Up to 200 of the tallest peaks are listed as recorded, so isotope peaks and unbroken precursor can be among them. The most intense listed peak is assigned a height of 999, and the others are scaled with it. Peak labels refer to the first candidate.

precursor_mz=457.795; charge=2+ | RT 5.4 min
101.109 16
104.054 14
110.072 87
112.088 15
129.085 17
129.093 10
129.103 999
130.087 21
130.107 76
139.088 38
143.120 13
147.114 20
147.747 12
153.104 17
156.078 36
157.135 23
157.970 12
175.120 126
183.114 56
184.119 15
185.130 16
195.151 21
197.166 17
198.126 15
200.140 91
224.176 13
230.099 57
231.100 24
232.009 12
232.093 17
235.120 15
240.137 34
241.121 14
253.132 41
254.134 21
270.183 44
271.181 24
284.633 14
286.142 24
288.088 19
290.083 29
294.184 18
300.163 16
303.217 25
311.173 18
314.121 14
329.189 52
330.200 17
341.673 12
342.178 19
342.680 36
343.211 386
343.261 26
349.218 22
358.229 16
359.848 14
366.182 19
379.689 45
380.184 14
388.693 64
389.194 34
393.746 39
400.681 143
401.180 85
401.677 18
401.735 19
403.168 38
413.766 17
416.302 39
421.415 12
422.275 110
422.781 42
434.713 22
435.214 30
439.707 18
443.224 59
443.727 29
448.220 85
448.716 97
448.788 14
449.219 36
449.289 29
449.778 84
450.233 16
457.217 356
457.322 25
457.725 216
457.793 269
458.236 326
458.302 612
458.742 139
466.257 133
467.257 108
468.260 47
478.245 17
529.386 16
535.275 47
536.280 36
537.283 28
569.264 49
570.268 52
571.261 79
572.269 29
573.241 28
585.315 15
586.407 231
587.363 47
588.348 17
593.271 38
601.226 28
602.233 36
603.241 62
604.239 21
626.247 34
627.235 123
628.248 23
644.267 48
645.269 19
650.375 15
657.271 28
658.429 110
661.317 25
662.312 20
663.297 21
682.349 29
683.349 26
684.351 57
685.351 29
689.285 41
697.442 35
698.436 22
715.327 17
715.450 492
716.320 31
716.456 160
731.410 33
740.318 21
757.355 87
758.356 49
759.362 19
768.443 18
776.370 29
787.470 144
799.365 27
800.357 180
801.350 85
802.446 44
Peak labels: 147.114 = y1; 303.217 = y2; 416.302 = y3; 529.386 = y4; 586.407 = y5; 715.450 = y6; 358.229 = y6++; 422.275 = y7++; 200.140 = b2; 129.103 = y1-H2O; 130.087 = y1-NH3; 697.442 = y6-H2O; 413.766 = y7-NH3++; 183.114 = b2-NH3; 311.173 = b3-H2O; 448.788 = p-H2O++; 457.793 = p++; 101.109 = imm(K); 112.088 = imm(R-NH3); 130.107 = y1-H2O iso1; 184.119 = b2-NH3 iso1; 422.781 = y7++ iso1; 716.456 = y6 iso1
Putative IDs:
1. AKEGLLRK (99%)
PTMs: none | Elemental formula: C40H75N13O11 | Bonds covered: 7 of 7 | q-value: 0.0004 | Protein: Pyruvate, phosphate dikinase (DEACI_1288, A0A8S0X7P4) | Position in protein: 648-655 | Taxon: Acididesulfobacillus acetoxydans | Neutral mass: 913.575 Da

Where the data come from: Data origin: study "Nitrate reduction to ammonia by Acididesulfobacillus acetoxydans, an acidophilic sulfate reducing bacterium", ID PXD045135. Species: Acididesulfobacillus acetoxydans. Recorded for this sample: strain: DSM 29876; material: cells; medium: anoxic basal medium with glycerol and yeast extract; time: mid-exponential phase; treatment: nitrate as electron acceptor (20 mM nitrate). Protein cleavage by trypsin. These are HCD spectra acquired on Orbitrap Exploris 480.